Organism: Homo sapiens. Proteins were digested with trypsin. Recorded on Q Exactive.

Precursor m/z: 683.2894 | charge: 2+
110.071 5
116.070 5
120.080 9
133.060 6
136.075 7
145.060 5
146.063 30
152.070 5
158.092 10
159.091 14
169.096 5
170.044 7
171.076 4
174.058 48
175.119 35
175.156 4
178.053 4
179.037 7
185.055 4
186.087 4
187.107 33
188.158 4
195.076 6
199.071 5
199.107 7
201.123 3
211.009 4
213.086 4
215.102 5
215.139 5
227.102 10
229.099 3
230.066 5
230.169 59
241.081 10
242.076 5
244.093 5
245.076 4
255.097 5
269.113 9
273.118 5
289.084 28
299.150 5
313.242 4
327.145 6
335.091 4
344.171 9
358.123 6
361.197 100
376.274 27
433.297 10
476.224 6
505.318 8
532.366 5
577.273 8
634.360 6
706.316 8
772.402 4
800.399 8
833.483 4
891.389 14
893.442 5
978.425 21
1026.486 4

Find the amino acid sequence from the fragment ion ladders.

With m/z 683.2894 and charge 2+, the precursor has a neutral mass of 1364.564 Da.

y series, C-terminal residue first, counted from water plus a proton (19.018):
y1 175.119: +156.101 = R
y2 361.197: +186.078 = W
y3 476.224: +115.027 = D
y4 577.273: +101.049 = T
y5 706.316: +129.043 = E
y7 891.389: +185.073 = a gap (could be A + N, or G + Q, in either order)
y8 978.425: +87.036 = S
MH+ - last y ion: 387.15 = a gap of unknown composition

b ladder from the N-terminus, baseline proton = 1.007:
b1 174.058: +173.051 = M with the terminal +42.01
b2 289.084: +115.026 = D

The complement of y 978.425 lies 99.07 from b 289.084: V

Result: (+42.01)-MDVS<185.073>ETDWR, incomplete where a mass is shown.

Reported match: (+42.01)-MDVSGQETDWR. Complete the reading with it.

- GQ: calculated 185.080, observed 185.073
Total: 1364.567 Da calculated, 1364.564 Da from the precursor.

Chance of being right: 99%
Marked peaks: 145.060 -> int. SG, 146.063 -> a1, 158.092 -> y1-17, 159.091 -> imm(W), 169.096 -> int. VS-18, 174.058 -> b1, 175.119 -> y1, 186.087 -> int. GQ, 187.107 -> int. VS, 215.102 -> int. DV, 273.118 -> int. SGQ, 289.084 -> b2, 344.171 -> y2-17, 361.197 -> y2, 476.224 -> y3, 577.273 -> y4, 706.316 -> y5, 891.389 -> y7, 978.425 -> y8